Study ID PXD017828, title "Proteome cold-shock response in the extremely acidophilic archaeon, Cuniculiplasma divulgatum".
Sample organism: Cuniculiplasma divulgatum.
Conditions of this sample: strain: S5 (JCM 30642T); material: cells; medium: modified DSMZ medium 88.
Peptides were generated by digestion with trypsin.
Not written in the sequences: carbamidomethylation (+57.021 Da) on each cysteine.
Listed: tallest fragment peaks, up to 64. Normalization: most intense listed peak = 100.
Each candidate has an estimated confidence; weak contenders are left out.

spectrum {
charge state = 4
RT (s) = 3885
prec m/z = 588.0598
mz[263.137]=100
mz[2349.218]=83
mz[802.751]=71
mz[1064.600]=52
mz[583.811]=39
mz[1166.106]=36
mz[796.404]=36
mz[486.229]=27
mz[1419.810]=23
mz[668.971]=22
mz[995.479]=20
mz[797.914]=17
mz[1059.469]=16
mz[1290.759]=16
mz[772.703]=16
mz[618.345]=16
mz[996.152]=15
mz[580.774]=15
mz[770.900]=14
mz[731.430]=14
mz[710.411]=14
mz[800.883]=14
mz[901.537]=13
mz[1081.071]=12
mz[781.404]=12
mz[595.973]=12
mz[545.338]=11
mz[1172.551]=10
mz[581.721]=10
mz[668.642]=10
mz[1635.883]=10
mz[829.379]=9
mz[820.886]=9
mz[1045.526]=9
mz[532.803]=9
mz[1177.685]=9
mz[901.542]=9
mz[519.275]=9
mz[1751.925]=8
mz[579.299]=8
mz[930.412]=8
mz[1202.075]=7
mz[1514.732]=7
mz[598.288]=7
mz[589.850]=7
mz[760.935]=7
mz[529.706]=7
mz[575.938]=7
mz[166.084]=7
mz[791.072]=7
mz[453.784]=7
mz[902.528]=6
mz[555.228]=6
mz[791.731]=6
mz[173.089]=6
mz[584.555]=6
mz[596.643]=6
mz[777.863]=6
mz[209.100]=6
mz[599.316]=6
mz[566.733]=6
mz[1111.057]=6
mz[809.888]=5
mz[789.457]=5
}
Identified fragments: prec+ at 2349.22; y9+ at 1064.60; prec-NH3++++ at 583.81; b5+ at 486.23; y12+ at 1419.81; b10+ at 1059.47; y11+ at 1290.76; y5+ at 618.35; y6+ at 731.43; y12++ at 710.41; b15-H2O++ at 800.88; y8+ at 901.54; b11+ at 1172.55; y14+ at 1635.88; b8+ at 829.38; y9++ at 532.80; y10+ at 1177.69; y4+ at 519.28; b9+ at 930.41; y13++ at 760.94; b6+ at 599.32; y20++ at 1111.06; b15++ at 809.89
Match: KQGGDIDDTELIYGIIVDKEK
Confidence in the match: 0.99
Modified residues: none; Formula: C103H169N25O37; Calculated mass: 2348.2111 Da; Matched intensity: 41%; Cleavages seen: 13 of 20